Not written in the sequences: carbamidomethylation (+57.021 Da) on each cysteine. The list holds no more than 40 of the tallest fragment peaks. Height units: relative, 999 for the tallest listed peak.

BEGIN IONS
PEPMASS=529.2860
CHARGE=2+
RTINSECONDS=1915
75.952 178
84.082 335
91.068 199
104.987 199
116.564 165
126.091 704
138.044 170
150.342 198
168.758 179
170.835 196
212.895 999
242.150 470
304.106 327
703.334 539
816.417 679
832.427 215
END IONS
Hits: no peptide assigned
Neutral mass: 1056.557 Da

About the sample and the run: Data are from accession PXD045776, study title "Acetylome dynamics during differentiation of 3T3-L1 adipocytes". The sample comes from Mus musculus. Recorded for this sample: strain: 3T3-L1; material: differentiating adipocyte cells; extract: acetyl-lysine peptide immunoaffinity enrichment. The digest was prepared with trypsin. Instrument = Q Exactive HF.